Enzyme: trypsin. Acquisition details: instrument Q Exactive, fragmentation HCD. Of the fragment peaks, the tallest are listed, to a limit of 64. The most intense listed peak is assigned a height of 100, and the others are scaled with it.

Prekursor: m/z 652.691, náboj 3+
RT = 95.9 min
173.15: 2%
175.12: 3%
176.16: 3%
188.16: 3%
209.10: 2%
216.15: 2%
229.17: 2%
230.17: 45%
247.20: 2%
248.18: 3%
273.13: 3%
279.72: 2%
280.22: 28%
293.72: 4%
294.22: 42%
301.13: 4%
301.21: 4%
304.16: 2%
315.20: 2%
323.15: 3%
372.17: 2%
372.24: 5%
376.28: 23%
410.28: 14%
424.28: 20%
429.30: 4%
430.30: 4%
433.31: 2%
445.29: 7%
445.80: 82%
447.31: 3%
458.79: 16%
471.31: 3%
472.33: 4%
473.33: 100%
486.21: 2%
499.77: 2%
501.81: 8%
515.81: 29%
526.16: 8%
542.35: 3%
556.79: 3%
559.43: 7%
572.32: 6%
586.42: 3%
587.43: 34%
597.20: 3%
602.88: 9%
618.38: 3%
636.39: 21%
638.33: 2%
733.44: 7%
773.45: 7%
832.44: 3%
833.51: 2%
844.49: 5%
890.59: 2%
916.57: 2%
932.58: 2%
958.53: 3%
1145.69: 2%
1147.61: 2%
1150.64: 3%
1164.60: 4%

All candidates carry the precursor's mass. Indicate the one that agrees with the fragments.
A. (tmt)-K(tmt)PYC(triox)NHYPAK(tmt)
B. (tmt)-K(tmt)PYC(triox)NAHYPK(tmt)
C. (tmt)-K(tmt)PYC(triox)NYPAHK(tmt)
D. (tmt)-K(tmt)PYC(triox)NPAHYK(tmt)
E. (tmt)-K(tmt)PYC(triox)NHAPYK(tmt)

(B)
Ion matches (b and y): 9 for A, 11 for B, 9 for C, 8 for D and 9 for E.

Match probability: 0.90
Assignments:
- 209.10: internal AH
- 230.17: intact tag
- 273.13: internal HY-CO
- 294.22: b1++
- 301.13: internal HY
- 323.15: internal NAH
- 372.17: internal AHY
- 376.28: y1
- 424.28: b3++
- 473.33: y2
- 486.21: internal NAHY
- 499.77: b4++
- 526.16: internal PYC(triox)N
- 556.79: b5++
- 559.43: a1
- 587.43: b1
- 597.20: internal PYC(triox)NA
- 618.38: y3-H2O
- 636.39: y3
- 773.45: y4
- 844.49: y5
- 958.53: y6